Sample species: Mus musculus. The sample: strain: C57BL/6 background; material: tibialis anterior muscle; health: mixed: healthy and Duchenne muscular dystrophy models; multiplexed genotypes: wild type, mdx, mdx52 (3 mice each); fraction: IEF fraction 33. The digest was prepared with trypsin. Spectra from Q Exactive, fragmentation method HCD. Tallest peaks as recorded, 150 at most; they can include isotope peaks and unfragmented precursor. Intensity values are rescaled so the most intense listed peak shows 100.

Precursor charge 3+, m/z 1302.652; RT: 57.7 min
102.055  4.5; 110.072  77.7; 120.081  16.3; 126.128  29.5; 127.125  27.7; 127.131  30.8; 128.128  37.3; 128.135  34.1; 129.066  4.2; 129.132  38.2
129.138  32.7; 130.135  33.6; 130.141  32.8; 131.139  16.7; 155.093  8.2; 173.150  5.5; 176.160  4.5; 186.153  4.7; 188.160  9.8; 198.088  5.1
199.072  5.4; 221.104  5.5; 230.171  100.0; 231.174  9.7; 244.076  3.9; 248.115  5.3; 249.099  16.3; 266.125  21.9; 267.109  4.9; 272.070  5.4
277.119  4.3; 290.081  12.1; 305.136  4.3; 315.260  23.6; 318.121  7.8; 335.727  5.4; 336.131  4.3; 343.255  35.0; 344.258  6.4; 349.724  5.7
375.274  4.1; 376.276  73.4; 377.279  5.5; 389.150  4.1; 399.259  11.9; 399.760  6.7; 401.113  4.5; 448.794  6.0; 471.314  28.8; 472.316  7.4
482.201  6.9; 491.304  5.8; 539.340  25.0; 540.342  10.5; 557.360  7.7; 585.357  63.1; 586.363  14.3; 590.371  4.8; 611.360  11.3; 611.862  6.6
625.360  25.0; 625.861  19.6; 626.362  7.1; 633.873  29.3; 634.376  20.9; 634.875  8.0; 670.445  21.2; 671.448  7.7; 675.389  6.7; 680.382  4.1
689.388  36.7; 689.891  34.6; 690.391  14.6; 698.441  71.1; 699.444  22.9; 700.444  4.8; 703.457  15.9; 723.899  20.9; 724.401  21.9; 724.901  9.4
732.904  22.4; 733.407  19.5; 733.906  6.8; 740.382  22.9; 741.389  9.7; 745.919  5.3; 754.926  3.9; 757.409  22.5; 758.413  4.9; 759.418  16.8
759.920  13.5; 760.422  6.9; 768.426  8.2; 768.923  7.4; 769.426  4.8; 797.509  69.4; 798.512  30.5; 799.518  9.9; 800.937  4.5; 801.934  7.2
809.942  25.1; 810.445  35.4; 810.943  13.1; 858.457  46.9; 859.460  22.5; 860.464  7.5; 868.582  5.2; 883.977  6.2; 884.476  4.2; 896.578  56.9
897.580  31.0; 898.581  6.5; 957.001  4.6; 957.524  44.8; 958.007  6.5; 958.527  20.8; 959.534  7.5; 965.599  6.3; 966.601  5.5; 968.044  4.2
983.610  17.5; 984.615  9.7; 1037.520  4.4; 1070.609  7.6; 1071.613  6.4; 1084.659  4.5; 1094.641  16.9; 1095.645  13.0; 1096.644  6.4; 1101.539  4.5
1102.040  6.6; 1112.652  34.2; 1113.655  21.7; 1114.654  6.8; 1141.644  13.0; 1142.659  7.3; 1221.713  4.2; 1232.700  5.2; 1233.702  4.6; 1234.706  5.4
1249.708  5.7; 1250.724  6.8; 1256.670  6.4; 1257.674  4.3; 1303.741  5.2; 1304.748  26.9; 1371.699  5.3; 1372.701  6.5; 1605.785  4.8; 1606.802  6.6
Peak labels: 376.276 y1, 539.340 y2, 757.409 y3, 858.457 y4, 957.524 y5, 1070.609 y6, 1141.644 y7, 1256.670 y8, 1371.699 y9, 343.255 b1, 471.314 b2, 585.357 b3, 698.441 b4, 797.509 b5, 896.578 b6, 983.610 b7, 1112.652 b8, 1249.708 b9, 625.360 b9^2, 689.388 b10^2, 732.904 b11^2, 768.426 b12^2, 957.001 b15^2, 1101.539 b17^2, 740.382 y3-NH3, 965.599 b7-H2O, 1094.641 b8-H2O, 680.382 b10-H2O^2, 723.899 b11-H2O^2, 759.418 b12-H2O^2, 809.942 b13-H2O^2, 883.977 b14-NH3^2, 315.260 a1, 557.360 a3, 670.445 a4, 868.582 a6, 1084.659 a8, 1221.713 a9, 249.099 int(EH-H2O), 266.125 int(HQ), 267.109 int(EH), 272.070 int(EC(+57.02)-H2O), 277.119 int(FE), 290.081 int(EC(+57.02)), 389.150 int(C(+57.02)EV), 399.259 int(IVVS), 482.201 int(SEHQ), 102.055 imm E, 110.072 imm H, 120.081 imm F, 230.171 cleaved tag, 126.128 reporter, 127.125 reporter, 127.131 reporter, 128.128 reporter, 128.135 reporter, 129.132 reporter, 129.138 reporter, 130.135 reporter, 130.141 reporter, 131.139 reporter, 231.174 cleaved tag M+1, 344.258 b1 M+1, 377.279 y1 M+1, 472.316 b2 M+1, 540.342 y2 M+1, 586.363 b3 M+1, 625.861 b9^2 M+1, 626.362 b9^2 M+2, 671.448 a4 M+1, 689.891 b10^2 M+1, 690.391 b10^2 M+2, 699.444 b4 M+1, 700.444 b4 M+2, 724.401 b11-H2O^2 M+1, 724.901 b11-H2O^2 M+2, 733.407 b11^2 M+1, 733.906 b11^2 M+2, 741.389 y3-NH3 M+1, 758.413 y3 M+1, 759.920 b12-H2O^2 M+1, 760.422 b12-H2O^2 M+2, 768.923 b12^2 M+1, 769.426 b12^2 M+2, 798.512 b5 M+1, 799.518 b5 M+2, 810.445 b13-H2O^2 M+1, 810.943 b13-H2O^2 M+2, 859.460 y4 M+1, 860.464 y4 M+2, 884.476 b14-NH3^2 M+1, 897.580 b6 M+1, 898.581 b6 M+2, 958.527 y5 M+1, 959.534 y5 M+2, 966.601 b7-H2O M+1, 984.615 b7 M+1, 1071.613 y6 M+1, 1095.645 b8-H2O M+1, 1096.644 b8-H2O M+2, 1102.040 b17^2 M+1, 1113.655 b8 M+1, 1114.654 b8 M+2, 1257.674 y8 M+1, 1372.701 y9 M+1
Peptide call: (+229.16)-IQNIVVSEHQSATFEC(+57.02)EVSFDDAIVTW(+31.99)YK(+229.16)
Match probability: 0.90
Chemical formula: C169[13C]8H267N39[15N]2O56S | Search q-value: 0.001 | Measured neutral mass: 3904.934 Da | Residues whose order the peaks leave open: T13-E15, C16-E17, V18-F20